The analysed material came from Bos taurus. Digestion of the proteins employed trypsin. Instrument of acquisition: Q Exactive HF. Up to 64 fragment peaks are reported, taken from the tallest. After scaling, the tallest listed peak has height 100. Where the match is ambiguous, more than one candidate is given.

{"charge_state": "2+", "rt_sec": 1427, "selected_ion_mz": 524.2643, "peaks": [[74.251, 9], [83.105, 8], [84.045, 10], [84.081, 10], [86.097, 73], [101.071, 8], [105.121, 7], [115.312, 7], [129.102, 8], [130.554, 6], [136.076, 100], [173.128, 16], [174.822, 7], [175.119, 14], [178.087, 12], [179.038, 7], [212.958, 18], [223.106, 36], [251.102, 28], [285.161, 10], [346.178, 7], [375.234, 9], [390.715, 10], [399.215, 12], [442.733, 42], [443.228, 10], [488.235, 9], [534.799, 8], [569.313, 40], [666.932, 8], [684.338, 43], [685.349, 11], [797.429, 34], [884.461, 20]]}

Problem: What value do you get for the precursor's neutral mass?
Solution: 1046.514 Da, which is the difference m/z − 1.00728 multiplied by 2.

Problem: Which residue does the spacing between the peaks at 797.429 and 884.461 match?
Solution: The step is 87.032; serine (S) has residue mass 87.032 and matches it.

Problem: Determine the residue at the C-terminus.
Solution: Residue: arginine (R).

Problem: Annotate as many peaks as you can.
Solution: 175.119 = y1 | 375.234 = y3 | 569.313 = y5 | 285.161 = y5^2+ | 684.338 = y6 | 797.429 = y7 | 399.215 = y7^2+ | 884.461 = y8 | 442.733 = y8^2+ | 251.102 = b2 | 346.178 = b3-H2O | 223.106 = a2 | 86.097 = imm(L/I) | 136.076 = imm(Y)

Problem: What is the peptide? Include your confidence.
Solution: YSLDGHTVR
Confidence: 0.99

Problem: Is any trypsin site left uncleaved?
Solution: None were missed.

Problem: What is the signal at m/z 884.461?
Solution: At m/z 884.461 the ion is y8, which denotes the last 8 residues (SLDGHTVR), charge 1+.

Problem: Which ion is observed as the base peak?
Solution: m/z 136.076 is labelled imm(Y), which refers to the immonium ion of tyrosine.